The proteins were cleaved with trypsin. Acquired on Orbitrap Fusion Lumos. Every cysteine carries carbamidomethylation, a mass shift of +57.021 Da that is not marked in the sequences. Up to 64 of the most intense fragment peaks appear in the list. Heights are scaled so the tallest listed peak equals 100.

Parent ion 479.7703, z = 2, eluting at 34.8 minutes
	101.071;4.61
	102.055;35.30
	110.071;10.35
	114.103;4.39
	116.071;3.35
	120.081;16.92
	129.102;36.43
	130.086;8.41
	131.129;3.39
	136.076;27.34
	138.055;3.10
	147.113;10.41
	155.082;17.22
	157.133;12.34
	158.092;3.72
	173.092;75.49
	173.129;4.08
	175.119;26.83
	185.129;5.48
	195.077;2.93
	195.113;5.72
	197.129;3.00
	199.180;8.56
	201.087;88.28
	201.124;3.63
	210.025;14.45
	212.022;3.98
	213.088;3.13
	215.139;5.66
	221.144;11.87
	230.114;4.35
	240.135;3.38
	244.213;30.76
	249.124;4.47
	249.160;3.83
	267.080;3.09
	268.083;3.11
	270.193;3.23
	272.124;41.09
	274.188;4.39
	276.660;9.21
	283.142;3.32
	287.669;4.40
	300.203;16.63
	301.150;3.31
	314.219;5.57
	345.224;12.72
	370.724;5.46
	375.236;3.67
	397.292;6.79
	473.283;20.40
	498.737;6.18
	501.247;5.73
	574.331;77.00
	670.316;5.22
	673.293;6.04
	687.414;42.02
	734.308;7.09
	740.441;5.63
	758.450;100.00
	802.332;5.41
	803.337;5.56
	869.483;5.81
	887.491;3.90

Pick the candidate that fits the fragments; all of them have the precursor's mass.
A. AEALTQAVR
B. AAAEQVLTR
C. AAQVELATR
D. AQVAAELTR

Answer: A
The matched b and y ions number 11 for A, 2 for B, 2 for C and 2 for D.

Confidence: 0.99
Peaks accounted for:
175.119 y1
274.188 y2
345.224 y3
473.283 y4
574.331 y5
287.669 y5++
687.414 y6
758.450 y7
887.491 y8
201.087 b2
272.124 b3
158.092 y1-NH3
740.441 y7-H2O
370.724 y7-H2O++
869.483 y8-H2O
173.092 a2
157.133 internal-AL-CO
185.129 internal-AL
197.129 internal-LT-H2O
215.139 internal-LT
230.114 internal-TQ
283.142 internal-TQA-H2O
301.150 internal-TQA
101.071 Q immonium
102.055 E immonium